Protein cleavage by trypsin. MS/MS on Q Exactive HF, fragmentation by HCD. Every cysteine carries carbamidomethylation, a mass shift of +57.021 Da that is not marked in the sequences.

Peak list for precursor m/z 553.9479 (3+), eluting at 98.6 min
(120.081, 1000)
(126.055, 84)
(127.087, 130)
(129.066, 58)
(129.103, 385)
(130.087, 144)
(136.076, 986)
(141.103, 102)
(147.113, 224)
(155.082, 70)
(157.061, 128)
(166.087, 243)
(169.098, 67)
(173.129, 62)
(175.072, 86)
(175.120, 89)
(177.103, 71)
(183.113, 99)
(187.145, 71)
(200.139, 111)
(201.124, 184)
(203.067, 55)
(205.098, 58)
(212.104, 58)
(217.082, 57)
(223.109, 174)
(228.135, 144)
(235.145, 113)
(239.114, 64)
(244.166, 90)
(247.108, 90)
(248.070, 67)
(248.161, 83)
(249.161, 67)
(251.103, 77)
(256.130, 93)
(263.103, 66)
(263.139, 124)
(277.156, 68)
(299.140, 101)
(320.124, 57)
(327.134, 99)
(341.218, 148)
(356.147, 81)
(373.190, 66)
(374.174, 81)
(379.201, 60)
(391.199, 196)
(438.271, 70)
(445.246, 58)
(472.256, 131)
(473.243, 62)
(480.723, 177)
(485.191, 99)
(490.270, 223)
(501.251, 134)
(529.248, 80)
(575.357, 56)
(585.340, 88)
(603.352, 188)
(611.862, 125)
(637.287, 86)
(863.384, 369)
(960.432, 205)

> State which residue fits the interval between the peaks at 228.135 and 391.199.
The distance between the peaks is 163.064, which fits the residue mass of tyrosine (Y), 163.063.

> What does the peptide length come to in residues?
14 residues long.

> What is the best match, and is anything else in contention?
QVYVLPPPEEEMTK (very strong)

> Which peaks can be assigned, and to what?
147.113,y1
248.161,y2
379.201,y3
637.287,y5
863.384,y7
960.432,y8
480.723,y8(2+)
529.248,y9(2+)
228.135,b2
391.199,b3
490.270,b4
603.352,b5
129.103,y1-H2O
130.087,y1-NH3
373.190,b3-H2O
374.174,b3-NH3
472.256,b4-H2O
473.243,b4-NH3
585.340,b5-H2O
200.139,a2
575.357,a5
235.145,int VY-CO
263.139,int VY
356.147,int PEE
485.191,int PEEE
136.076,immonium Y